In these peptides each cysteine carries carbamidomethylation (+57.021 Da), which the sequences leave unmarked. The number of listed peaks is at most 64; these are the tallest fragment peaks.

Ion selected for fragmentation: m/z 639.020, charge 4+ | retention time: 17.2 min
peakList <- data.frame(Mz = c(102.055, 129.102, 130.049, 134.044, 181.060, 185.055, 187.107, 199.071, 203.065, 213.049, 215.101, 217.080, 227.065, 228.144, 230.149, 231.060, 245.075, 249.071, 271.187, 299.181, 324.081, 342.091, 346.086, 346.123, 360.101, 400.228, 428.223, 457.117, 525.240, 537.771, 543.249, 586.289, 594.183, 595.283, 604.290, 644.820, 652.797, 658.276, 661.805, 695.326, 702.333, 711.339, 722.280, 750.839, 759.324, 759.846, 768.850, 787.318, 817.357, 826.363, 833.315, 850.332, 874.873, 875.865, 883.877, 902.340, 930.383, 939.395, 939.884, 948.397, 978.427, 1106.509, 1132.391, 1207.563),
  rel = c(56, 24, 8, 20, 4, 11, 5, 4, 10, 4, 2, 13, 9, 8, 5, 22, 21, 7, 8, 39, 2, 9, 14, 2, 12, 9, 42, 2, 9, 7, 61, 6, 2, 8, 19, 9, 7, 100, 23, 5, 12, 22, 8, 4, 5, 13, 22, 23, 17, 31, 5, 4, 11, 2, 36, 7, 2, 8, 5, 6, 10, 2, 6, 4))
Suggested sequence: RAAEDDEDDDVDTKKQKTDEDD (99%)
Formula: C99H157N29O50
Explained intensity: 87%
Bond coverage: 17 of 21
Explained peaks:
658.276	b6+
543.249	b5+
102.055	imm. E
428.223	b4+
299.181	b3+
883.877	y15++
826.363	y14++
661.805	y11++
787.318	b7+
711.339	y12++
231.060	y2-H2O+
768.850	y13++
245.075	int ED
134.044	y1+
604.290	y10++
817.357	y14-H2O++
346.086	int DDD
217.080	int DT
759.846	y13-H2O++
702.333	y12-H2O++
360.101	y3-H2O+
874.873	y15-H2O++
978.427	y8+
227.065	int ED-H2O
400.228	a4+
525.240	b5-H2O+
271.187	a3+
595.283	y10-H2O++
228.144	b2+
722.280	y6+
939.395	y16-H2O++
249.071	y2+
652.797	y11-H2O++
902.340	b8+
1132.391	b10+
948.397	y16++
939.884	y16-NH3++
230.149	int TK
759.324	a7+
833.315	y7-NH3+
187.107	int DV-CO
850.332	y7+
199.071	int DT-H2O
1207.563	y10+
594.183	y5+
215.101	int DV
346.123	int TDE

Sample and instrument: The sample was taken from Homo sapiens. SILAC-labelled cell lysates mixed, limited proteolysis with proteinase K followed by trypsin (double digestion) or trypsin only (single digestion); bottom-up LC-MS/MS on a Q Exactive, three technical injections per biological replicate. Recorded for this sample: material: cell lysate; method: SILAC, Q Exactive; silac pair: MCF-10A vs MCF-7. The technique used to fragment the peptides was HCD.